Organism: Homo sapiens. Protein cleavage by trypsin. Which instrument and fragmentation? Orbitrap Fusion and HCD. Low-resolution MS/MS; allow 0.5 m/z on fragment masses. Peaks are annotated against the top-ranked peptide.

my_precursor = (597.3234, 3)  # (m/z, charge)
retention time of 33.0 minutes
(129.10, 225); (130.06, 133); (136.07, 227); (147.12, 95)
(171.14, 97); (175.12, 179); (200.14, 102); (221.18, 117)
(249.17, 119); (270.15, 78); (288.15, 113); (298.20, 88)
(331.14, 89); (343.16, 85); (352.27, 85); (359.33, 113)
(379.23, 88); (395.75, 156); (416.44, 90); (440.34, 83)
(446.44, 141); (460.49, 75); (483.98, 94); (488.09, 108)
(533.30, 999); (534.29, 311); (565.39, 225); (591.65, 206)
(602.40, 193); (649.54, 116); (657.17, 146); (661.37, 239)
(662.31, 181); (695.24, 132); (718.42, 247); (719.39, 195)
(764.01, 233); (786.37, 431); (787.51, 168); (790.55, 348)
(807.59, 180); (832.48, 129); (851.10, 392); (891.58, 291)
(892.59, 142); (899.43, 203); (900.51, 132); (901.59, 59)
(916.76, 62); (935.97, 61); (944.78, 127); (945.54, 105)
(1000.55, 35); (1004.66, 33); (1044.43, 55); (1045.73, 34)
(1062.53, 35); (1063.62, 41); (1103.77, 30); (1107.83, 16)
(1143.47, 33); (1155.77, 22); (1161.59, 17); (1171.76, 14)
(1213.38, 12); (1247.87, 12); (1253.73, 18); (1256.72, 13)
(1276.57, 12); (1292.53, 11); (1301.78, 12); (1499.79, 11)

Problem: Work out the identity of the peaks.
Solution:
* 175.12 = y1
* 416.44 = y3
* 602.40 = y5
* 352.27 = y6++
* 790.55 = y7
* 395.75 = y7++
* 891.58 = y8
* 446.44 = y8++
* 298.20 = y8+++
* 1004.66 = y9
* 786.37 = b6
* 899.43 = b7
* 1000.55 = b8
* 533.30 = b14-H2O+++
* 129.10 = a1
* 591.65 = precursor-H2O+++
* 787.51 = b6 isotope
* 892.59 = y8 isotope
* 900.51 = b7 isotope

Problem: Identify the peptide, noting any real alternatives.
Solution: RQEEWGLTSTSVLKR
Estimated confidence: secure, 98%

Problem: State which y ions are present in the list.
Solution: y1, y3, y5, y6, y7, y8 and y9.

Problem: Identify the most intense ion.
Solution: The m/z 533.30 peak is b14-H2O+++, meaning the first 14 residues (RQEEWGLTSTSVLK), charge 3+ after loss of water.

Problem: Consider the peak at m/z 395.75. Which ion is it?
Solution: m/z 395.75 is assigned as y7++, that is, the last 7 residues (STSVLKR), charge 2+.

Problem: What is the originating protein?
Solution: R3H and coiled-coil domain-containing protein 1 (R3HCC1, Q9Y3T6), residues 145 to 159.